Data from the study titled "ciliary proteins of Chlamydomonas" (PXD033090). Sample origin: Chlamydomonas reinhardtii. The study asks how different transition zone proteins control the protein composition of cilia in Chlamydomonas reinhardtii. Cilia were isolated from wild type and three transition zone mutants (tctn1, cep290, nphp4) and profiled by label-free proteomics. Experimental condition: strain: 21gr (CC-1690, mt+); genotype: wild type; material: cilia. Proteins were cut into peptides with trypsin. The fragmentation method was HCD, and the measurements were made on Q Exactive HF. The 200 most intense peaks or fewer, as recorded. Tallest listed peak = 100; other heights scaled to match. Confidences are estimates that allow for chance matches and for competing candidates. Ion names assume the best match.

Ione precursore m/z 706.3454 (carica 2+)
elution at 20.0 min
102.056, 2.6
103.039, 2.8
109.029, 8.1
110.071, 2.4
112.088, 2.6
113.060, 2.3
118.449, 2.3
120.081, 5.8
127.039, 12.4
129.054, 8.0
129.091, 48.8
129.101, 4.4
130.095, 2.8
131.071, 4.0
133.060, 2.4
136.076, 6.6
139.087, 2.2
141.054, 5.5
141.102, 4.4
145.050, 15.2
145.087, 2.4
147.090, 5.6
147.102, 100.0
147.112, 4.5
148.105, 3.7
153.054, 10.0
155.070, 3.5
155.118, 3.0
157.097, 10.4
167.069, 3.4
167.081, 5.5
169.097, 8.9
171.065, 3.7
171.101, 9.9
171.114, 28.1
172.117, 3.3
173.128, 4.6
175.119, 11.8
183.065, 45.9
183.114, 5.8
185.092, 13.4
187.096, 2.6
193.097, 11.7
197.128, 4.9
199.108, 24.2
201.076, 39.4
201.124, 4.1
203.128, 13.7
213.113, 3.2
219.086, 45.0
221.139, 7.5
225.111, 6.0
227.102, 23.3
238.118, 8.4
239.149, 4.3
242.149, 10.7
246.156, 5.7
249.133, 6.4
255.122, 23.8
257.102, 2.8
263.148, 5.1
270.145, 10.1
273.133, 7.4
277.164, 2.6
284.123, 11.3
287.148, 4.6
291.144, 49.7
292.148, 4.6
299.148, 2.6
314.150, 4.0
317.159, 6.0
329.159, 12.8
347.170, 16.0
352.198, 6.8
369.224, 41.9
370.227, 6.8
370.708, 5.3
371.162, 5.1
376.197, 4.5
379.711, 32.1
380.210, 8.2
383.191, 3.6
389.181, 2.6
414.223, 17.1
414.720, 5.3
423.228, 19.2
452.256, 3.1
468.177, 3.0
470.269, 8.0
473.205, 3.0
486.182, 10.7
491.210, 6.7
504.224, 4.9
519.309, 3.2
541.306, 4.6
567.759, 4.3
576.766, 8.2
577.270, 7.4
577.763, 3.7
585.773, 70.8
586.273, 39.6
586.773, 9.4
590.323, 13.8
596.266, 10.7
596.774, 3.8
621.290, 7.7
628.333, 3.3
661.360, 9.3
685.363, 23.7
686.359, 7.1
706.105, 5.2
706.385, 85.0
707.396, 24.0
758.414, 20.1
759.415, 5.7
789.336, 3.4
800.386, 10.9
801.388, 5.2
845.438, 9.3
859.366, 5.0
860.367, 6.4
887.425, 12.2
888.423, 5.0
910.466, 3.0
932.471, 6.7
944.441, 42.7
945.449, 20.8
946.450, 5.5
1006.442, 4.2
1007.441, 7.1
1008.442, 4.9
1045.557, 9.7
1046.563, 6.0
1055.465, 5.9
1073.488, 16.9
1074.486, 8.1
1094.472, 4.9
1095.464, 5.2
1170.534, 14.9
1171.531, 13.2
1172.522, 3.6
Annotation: 175.12 is y1; 369.22 is y3; 470.27 is y4; 541.31 is y5; 628.33 is y6; 685.36 is y7; 800.39 is y8; 887.43 is y9; 944.44 is y10; 1073.49 is y11; 1170.53 is y12; 585.77 is y12 2+; 621.29 is y13 2+; 171.11 is b2; 242.15 is b3; 352.20 is y3-NH3; 452.26 is y4-H2O; 1055.47 is y11-H2O; 576.77 is y12-H2O 2+; 270.15 is int(ATP); 284.12 is int(PEG); 486.18 is int(PEGSD); 102.06 is Imm-E; 112.09 is Imm-R-NH3; 172.12 is b2 isotope; 370.23 is y3 isotope; 577.27 is y12-H2O 2+ isotope; 586.27 is y12 2+ isotope; 586.77 is y12 2+ 2nd isotope; 801.39 is y8 isotope; 888.42 is y9 isotope; 945.45 is y10 isotope; 946.45 is y10 2nd isotope; 1074.49 is y11 isotope; 1171.53 is y12 isotope
Likeliest peptide: LGAPEGSDGSATPPR [0.99]
Elemental formula: C58H94N18O23; Calculated mass: 1410.6739 Da; Precursor error: +1.6 ppm; Explained intensity: 30%; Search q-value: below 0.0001; Source protein: Uncharacterized protein (CHLRE_01g025400v5, A0A2K3E6E5); Protein's organism: Chlamydomonas reinhardtii; Observed mass: 1410.676 Da; Residues the ladder does not order: L1-G2